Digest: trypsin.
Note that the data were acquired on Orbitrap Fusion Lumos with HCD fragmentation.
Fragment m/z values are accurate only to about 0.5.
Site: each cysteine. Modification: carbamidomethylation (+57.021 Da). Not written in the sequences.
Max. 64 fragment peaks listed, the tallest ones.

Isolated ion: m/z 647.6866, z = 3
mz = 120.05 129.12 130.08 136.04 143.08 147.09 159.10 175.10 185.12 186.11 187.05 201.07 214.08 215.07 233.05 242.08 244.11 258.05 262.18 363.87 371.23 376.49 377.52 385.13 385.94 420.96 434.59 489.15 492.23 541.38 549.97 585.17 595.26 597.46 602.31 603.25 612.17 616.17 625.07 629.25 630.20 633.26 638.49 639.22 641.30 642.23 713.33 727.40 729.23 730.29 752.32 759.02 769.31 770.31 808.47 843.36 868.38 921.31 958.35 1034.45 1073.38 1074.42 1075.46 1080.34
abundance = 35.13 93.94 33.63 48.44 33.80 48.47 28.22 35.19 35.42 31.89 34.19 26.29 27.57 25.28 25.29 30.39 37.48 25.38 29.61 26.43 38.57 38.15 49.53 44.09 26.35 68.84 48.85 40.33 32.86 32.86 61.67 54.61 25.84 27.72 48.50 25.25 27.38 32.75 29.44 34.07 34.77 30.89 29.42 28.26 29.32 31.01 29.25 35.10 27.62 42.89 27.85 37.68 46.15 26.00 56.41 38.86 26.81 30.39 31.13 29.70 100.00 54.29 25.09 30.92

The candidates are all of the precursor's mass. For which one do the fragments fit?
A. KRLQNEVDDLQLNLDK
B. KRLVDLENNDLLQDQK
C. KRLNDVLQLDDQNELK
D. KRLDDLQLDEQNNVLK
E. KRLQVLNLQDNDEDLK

Option A. Number of matched b and y ions: 15 for A, 4 for B, 4 for C, 4 for D and 5 for E.

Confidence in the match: 99%
Labelled peaks:
1073.38 y9
549.97 b9²⁺
1074.42 y9+i
602.31 y5
147.09 y1
769.31 b6
385.13 b6²⁺
730.29 y6
489.15 y4
843.36 y7
143.08 b2²⁺
492.23 b8²⁺
958.35 y8
262.18 y2
713.33 y6-NH3
752.32 b6-NH3
597.46 b10-H2O²⁺
868.38 b7
770.31 b6+i
603.25 y5+i